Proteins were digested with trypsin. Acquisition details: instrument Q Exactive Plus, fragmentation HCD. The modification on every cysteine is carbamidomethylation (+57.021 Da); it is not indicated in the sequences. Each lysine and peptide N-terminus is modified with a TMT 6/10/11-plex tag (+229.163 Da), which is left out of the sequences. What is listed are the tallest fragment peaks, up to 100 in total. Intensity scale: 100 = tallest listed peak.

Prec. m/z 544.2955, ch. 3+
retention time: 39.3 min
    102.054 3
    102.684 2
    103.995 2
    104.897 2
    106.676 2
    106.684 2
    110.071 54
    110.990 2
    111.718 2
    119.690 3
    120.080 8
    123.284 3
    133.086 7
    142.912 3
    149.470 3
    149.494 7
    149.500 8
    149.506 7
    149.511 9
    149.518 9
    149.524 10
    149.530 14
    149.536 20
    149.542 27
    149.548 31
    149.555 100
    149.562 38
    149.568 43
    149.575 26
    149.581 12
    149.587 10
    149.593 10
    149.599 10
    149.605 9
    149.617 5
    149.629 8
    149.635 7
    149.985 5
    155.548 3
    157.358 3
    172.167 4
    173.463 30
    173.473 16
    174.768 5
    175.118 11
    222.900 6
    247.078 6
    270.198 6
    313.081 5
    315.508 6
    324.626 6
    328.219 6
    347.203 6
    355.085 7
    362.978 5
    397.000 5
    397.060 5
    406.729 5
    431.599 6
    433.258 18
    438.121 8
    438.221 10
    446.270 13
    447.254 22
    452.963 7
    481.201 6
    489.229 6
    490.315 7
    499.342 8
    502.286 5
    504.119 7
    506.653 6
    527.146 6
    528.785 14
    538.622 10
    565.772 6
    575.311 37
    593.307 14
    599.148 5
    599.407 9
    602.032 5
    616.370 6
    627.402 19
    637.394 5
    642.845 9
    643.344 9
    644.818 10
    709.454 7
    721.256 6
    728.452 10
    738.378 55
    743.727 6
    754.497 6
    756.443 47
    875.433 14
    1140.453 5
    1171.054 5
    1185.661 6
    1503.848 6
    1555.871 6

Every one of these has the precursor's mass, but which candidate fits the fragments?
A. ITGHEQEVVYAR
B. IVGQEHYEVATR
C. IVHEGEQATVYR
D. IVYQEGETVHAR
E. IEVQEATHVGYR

B; IVGQEHYEVATR. Matched b and y fragment ions: 2 for A, 15 for B, 2 for C, 2 for D and 2 for E.

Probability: 99%
Interpreted peaks: 102.054 imm(E); 110.071 imm(H); 175.118 y1; 347.203 y3; 438.221 y7++; 446.270 y4; 447.254 b6++; 499.342 b3; 528.785 b7++; 538.622 precursor-NH3+++; 575.311 y5; 593.307 b8++; 599.407 a4; 627.402 b4; 642.845 b9++; 643.344 b9++ isotope; 644.818 y11++; 728.452 a5; 738.378 y6; 756.443 b5; 875.433 y7